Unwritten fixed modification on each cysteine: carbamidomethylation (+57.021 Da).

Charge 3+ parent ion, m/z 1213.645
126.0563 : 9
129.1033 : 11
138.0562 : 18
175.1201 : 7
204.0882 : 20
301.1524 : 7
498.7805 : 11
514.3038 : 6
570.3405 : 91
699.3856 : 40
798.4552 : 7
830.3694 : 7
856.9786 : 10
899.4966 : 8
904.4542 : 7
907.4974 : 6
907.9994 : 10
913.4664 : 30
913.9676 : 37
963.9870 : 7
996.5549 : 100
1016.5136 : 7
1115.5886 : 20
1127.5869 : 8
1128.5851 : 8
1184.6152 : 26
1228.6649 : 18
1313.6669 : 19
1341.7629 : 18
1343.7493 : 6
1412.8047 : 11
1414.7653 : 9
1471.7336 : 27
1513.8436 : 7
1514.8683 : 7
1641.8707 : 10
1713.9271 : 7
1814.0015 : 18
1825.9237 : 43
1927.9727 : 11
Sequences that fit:
1. IKQGSPNGYAVLLATQATPSGLGTEGMPTVEPGLQR (confidence 0.99)
Theoretical neutral mass: 3637.8774 Da; Intensity explained: 84%; Residues whose order the peaks leave open: I1-S5, P6-A10, Q16-A17, P19-L22, G23-T24, P32-Q35
Identified fragments: 175.1201: y(1), 301.1524: internal ATQ, 498.7805: y(9)++, 514.3038: b(5), 570.3405: y(5), 699.3856: y(6), 798.4552: y(7), 856.9786: b(17)++, 899.4966: y(8), 904.4542: y(18)-H2O++, 907.4974: b(18)++, 907.9994: b(18)++ isotope, 913.4664: y(18)++, 913.9676: y(18)++ isotope, 963.9870: y(19)++, 996.5549: y(9), 1016.5136: b(10), 1115.5886: b(11), 1127.5869: y(10), 1128.5851: y(10) isotope, 1184.6152: y(11), 1228.6649: b(12), 1313.6669: y(12), 1341.7629: b(13), 1412.8047: b(14), 1471.7336: y(14), 1513.8436: b(15), 1814.0015: b(18), 1825.9237: y(18)

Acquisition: Sample source (organism): Homo sapiens. Sample details: extract: whole proteome; method: triplex SILAC (light/medium/heavy), basic reversed-phase fractionation, Q Exactive; silac mix: light DMSO, medium lenalidomide 1 uM, heavy lenalidomide 10 uM; fraction: 18. Peptides were generated by digestion with trypsin. These are HCD spectra.